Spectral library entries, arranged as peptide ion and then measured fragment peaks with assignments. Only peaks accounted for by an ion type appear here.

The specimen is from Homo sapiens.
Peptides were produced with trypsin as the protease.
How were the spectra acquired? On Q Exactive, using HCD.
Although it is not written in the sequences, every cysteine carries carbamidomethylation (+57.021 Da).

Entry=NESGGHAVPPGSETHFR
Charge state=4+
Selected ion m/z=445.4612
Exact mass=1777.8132
#m/e;abundance (%);annotation
930.441;61;y8+
833.388;65;y7+
776.366;29;y6+
689.335;15;y5+
560.292;33;y4+
514.251;100;y9++
505.245;14;y9-H2O++
465.725;94;y8++
459.246;18;y3+
456.720;6;y8-H2O++
417.197;22;y7++
343.170;31;y9+++
322.187;16;y2+
280.650;6;y4++
244.092;14;b2+
216.098;74;a2+
175.119;52;y1+
158.092;6;y1-NH3+
120.081;15;imm F
110.071;72;imm H
102.055;43;imm E
Reliability: 0.99

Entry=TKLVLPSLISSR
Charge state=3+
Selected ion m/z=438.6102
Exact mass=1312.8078
#m/e;abundance (%);annotation
854.503;3;y8-H2O+
852.553;9;b8+
834.542;5;b8-H2O+
759.434;21;y7+
741.423;18;y7-H2O+
739.469;16;b7+
721.459;14;b7-H2O+
711.474;3;a7+
662.382;47;y6+
644.372;8;y6-H2O+
575.350;38;y5+
555.385;33;b5+
537.375;4;b5-H2O+
527.391;5;a5+
462.266;100;y4+
454.337;7;internal KLVL
444.256;5;y4-H2O+
442.302;23;b4+
414.307;3;a4+
380.221;11;y7++
349.182;85;y3+
343.233;10;b3+
341.254;3;internal KLV
332.157;9;y3-NH3+
331.172;3;y3-H2O+
326.243;3;internal LVL
325.224;6;b3-H2O+
298.176;4;internal LPS
280.166;4;internal LPS-H2O
262.151;8;y2+
245.124;7;y2-NH3+
231.637;3;y4++
230.150;10;b2+
227.175;6;internal LI
213.160;12;internal LV
212.139;3;b2-H2O+
201.123;4;internal SL
199.180;31;internal LI-CO
185.165;12;internal LV-CO
185.092;9;internal PS
175.119;27;y1+
173.128;3;internal SL-CO
167.081;6;internal PS-H2O
158.092;6;y1-NH3+
157.097;7;internal PS-CO
112.087;3;imm R-NH3
Reliability: 0.98

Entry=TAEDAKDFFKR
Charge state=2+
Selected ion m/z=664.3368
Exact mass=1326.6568
#m/e;abundance (%);annotation
1226.619;6;y10+
1155.577;73;y9+
1153.547;8;b10+
1137.567;13;y9-H2O+
1026.536;81;y8+
1025.453;7;b9+
1009.514;8;y8-NH3+
1008.525;5;y8-H2O+
997.468;3;a9+
911.508;78;y7+
894.484;3;y7-NH3+
878.389;7;b8+
840.471;78;y6+
823.445;3;y6-NH3+
731.320;19;b7+
713.308;5;b7-H2O+
712.376;100;y5+
695.354;6;y5-NH3+
655.328;28;precursor-H2O++
616.292;3;b6+
613.810;58;y10++
604.803;3;y10-H2O++
597.350;74;y4+
578.292;78;y9++
569.287;50;y9-H2O++
538.265;3;internal KDFF
513.771;43;y8++
505.262;4;y8-NH3++
504.764;3;y8-H2O++
488.198;10;b5+
470.188;10;b5-H2O+
460.203;4;a5+
456.258;42;y7++
450.281;15;y3+
420.739;7;y6++
417.161;28;b4+
399.151;10;b4-H2O+
387.151;5;internal AEDA
316.113;15;internal AED
315.166;3;internal DAK
303.214;11;y2+
302.134;17;b3+
298.103;4;internal AED-H2O
284.124;5;b3-H2O+
245.077;10;internal ED
227.066;3;internal ED-H2O
201.087;7;internal AE
200.139;8;internal AK
175.119;68;y1+
173.092;96;b2+
155.081;5;b2-H2O+
145.097;88;a2+
120.080;4;imm F
112.087;3;imm R-NH3
102.055;10;imm E
Reliability: 0.99

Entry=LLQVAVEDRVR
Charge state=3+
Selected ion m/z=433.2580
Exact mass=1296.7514
#m/e;abundance (%);annotation
943.531;2;y8+
926.505;5;y8-NH3+
925.521;4;y8-H2O+
844.461;11;y7+
827.436;19;y7-NH3+
826.450;7;y7-H2O+
773.426;4;y6+
756.399;7;y6-NH3+
755.412;2;y6-H2O+
674.355;4;y5+
657.330;15;y5-NH3+
656.345;3;y5-H2O+
592.839;50;y10++
545.315;3;y4+
536.298;100;y9++
527.786;63;y9-NH3++
527.293;25;y9-H2O++
472.269;61;y8++
430.288;14;y3+
422.734;37;y7++
413.261;2;y3-NH3+
387.216;9;y6++
355.233;2;b3+
341.217;2;internal LQV
337.682;5;y5++
299.171;4;internal QVA
274.187;4;y2+
273.161;12;y4++
242.150;9;internal LQ
228.134;6;internal QV
227.175;12;b2+
215.648;13;y3++
200.139;16;internal QV-CO
199.180;60;a2+
175.119;18;y1+
171.113;6;internal VA
143.118;7;internal VA-CO
112.087;2;imm R-NH3
102.055;2;imm E
101.071;13;imm Q
Reliability: 0.99